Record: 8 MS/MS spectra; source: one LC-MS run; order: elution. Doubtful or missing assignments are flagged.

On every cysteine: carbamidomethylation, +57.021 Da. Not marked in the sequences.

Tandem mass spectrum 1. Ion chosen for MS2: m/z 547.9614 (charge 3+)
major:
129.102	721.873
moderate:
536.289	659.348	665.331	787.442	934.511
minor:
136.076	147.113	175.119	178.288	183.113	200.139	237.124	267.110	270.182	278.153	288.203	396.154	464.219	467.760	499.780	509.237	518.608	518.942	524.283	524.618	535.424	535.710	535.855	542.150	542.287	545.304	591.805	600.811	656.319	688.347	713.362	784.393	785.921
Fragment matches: y1 = 175.119, b2-NH3 = 183.113, b2 = 200.139, internal-EH = 267.110, y2 = 288.203, internal-EEH = 396.154, y7++ = 467.760, internal-LEEH = 509.237, y12+++ = 524.283, y12+++ isotope = 524.618, y8++ = 536.289, precursor-NH3+++ = 542.287, y4 = 545.304, y9-H2O++ = 591.805, y9++ = 600.811, y10-H2O++ = 656.319, y5 = 659.348, y10++ = 665.331, y11-NH3++ = 713.362, y11++ = 721.873, y12++ = 785.921, y6 = 787.442, y7 = 934.511
Top hit: AKLEEHFKNQELR - 0.99

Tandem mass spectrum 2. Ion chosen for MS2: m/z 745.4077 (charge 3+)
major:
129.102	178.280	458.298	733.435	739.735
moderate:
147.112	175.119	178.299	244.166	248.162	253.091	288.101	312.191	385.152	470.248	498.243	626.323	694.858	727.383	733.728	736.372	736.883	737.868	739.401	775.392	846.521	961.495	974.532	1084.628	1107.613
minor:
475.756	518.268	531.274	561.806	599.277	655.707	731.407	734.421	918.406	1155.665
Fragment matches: y1 = 175.119, b9-H2O++ = 531.274, b11++ = 626.323, b12++ = 694.858, y6 = 733.435, precursor-H2O+++ = 739.401, precursor-NH3+++ = 739.735, y7 = 846.521, y9 = 1084.628, y10 = 1155.665
Top hit: RRPVMSNHTATHILNFALR - 0.90

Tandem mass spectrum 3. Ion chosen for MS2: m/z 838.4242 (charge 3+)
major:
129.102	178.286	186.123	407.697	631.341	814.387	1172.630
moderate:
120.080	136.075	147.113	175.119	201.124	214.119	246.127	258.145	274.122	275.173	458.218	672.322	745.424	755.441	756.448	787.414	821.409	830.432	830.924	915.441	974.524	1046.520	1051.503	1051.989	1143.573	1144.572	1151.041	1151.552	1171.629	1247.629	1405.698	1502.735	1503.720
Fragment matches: Imm-F = 120.080, y1-H2O = 129.102, y1 = 147.113, y2-NH3 = 258.145, y2 = 275.173, b7 = 755.441, b15-NH3++ = 787.414, y15-H2O++ = 814.387, b11 = 1171.629, b11 isotope = 1172.630
Top hit: GRESVLIISTDPAHNISDAFDQK - 0.60

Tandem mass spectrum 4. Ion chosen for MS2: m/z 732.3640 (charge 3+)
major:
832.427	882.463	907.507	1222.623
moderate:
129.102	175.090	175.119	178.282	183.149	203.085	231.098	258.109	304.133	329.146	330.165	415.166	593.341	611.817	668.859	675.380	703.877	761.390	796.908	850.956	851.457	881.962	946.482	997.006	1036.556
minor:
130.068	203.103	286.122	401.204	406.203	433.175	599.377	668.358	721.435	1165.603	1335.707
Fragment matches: a2 = 175.090, y1 = 175.119, b2 = 203.085, internal-TE-CO = 203.103, internal-TE = 231.098, internal-AAD = 258.109, b3-H2O = 286.122, b3 = 304.133, internal-AADA = 329.146, internal-TEV = 330.165, internal-ATEV = 401.204, b4-H2O = 415.166, b4 = 433.175, y5 = 593.341, y10++ = 611.817, y11++ = 668.358, y11++ isotope = 668.859, y12++ = 703.877, y6 = 721.435, y13++ = 761.390, y14++ = 796.908, y15++ = 832.427, y16++ = 881.962, y16++ isotope = 882.463, y7 = 907.507, y17++ = 946.482, y18++ = 997.006, y8 = 1036.556, y9 = 1165.603, y10 = 1222.623, y11 = 1335.707
Top hit: MATEVAADALGEEWKGYVVR - 0.99

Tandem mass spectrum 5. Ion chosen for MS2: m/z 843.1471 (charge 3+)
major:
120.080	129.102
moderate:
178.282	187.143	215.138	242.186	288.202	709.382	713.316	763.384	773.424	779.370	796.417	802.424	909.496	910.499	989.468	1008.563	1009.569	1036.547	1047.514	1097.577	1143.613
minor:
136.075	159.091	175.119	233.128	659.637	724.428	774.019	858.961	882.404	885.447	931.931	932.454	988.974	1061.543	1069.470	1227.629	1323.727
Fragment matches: y1-H2O = 129.102, b2 = 242.186, y12++ = 709.382, b16-H2O++ = 910.499, y18++ = 1036.547, y20++ = 1143.613
Top hit: LKTLPDEVLTKEVEELILTESK - 0.60

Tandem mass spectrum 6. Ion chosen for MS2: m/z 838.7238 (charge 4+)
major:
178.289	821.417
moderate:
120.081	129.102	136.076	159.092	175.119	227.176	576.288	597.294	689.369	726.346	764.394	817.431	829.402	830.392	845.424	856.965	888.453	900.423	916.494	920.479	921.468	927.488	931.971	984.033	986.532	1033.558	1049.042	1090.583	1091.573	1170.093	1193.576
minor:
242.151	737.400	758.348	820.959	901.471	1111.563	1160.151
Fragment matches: Imm-Y = 136.076, y1 = 175.119, y6 = 764.394, y7 = 821.417, y16++ = 856.965, y8 = 920.479, y9 = 1033.558, y10 = 1090.583, b22++ = 1160.151
Top hit: VNKKEVVEAVTIVETPPMVVVGIVGYVETPR - 0.60

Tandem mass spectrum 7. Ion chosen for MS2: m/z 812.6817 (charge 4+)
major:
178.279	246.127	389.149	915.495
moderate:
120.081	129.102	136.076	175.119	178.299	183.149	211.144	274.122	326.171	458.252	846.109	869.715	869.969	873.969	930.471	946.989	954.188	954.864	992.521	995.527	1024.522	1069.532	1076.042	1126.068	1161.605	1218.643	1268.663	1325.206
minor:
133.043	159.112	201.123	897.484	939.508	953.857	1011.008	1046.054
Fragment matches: Imm-F = 120.081, a1 = 133.043, Imm-Y = 136.076, y1 = 175.119, internal-PI-CO = 183.149, internal-PI = 211.144, a2 = 246.127, b2 = 274.122, internal-LDP = 326.171, b3 = 389.149, y8++ = 458.252, y22+++ = 846.109, y8-H2O = 897.484, y8 = 915.495, b16-NH3++ = 930.471, y25+++ = 953.857, y25+++ isotope = 954.188, y18++ = 1046.054, y19++ = 1126.068, y20++ = 1161.605, y22++ = 1268.663, y23++ = 1325.206
Top hit: CLDPILTIACTLAYRDPFVLPTQASQKR - 0.90

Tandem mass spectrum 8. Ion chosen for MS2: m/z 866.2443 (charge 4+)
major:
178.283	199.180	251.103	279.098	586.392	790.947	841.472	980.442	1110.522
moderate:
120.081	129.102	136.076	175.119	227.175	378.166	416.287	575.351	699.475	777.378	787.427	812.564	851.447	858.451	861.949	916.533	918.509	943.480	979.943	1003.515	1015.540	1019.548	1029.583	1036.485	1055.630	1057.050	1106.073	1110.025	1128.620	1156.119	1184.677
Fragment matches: y1 = 175.119, a2 = 199.180, b2 = 227.175, y5 = 575.351, y8 = 916.533, y11-NH3 = 1184.677
Top hit: LIPTLVSIMQAPADKIPAGLCATAIDILTTVVR - 0.60

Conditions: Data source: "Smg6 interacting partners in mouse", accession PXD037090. This one is from Mus musculus. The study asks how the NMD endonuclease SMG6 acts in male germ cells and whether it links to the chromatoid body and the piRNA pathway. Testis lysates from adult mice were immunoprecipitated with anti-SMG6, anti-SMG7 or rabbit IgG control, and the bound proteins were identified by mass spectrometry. Sample conditions: material: chromatoid body from testis; genotype: control (Smg6 floxed, Ngn3-Cre negative); extract: DDX4 immunoprecipitation (chromatoid body isolation). Proteins were subjected to digestion with trypsin. Instrument: LTQ Orbitrap Elite; fragmentation: HCD.